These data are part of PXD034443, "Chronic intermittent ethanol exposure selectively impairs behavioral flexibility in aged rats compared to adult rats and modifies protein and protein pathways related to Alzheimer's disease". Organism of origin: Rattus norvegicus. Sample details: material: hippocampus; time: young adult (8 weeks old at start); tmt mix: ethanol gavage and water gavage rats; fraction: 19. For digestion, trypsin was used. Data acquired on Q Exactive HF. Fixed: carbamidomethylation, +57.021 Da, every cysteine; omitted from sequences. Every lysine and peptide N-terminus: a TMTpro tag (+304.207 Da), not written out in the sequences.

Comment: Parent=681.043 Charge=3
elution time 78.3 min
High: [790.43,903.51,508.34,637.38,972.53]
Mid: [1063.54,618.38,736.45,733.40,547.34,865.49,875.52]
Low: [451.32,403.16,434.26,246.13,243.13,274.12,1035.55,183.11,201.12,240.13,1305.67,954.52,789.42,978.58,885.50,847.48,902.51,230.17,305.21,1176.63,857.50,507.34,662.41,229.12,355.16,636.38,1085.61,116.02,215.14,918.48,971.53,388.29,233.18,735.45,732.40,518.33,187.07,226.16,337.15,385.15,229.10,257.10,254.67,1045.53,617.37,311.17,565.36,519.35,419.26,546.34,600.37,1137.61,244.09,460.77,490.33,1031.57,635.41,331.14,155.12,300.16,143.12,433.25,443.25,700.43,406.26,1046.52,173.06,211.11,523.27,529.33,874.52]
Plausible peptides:
1. EIADGLCLEVEGK | 99%
Modified residues: only the fixed ones | Backbone bonds with an ion: 12 of 12 | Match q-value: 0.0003 | Residues the ladder does not order: none
Peaks accounted for: 173.06 -> internal DG | 187.07 -> internal AD | 201.12 -> internal EV-CO | 211.11 -> internal EV-H2O | 215.14 -> internal LE-CO | 226.16 -> y1²⁺ | 229.12 -> internal EV | 243.13 -> internal LE | 244.09 -> internal ADG | 246.13 -> internal LC-CO | 254.67 -> y2²⁺ | 274.12 -> internal LC | 300.16 -> internal IAD | 305.21 -> tag ion | 331.14 -> internal GLC | 385.15 -> internal CLE-H2O | 403.16 -> internal CLE | 406.26 -> a1 | 433.25 -> y5²⁺ | 434.26 -> b1 | 451.32 -> y1 | 490.33 -> y2-H2O | 508.34 -> y2 | 519.35 -> a2 | 529.33 -> b2-H2O | 547.34 -> b2 | 600.37 -> b3-H2O | 618.38 -> b3 | 637.38 -> y3 | 733.40 -> b4 | 736.45 -> y4 | 790.43 -> b5 | 847.48 -> y5-H2O | 865.49 -> y5 | 875.52 -> a6 | 885.50 -> b6-H2O | 903.51 -> b6 | 978.58 -> y6 | 1035.55 -> a7 | 1045.53 -> b7-H2O | 1063.54 -> b7 | 1176.63 -> b8 | 1305.67 -> b9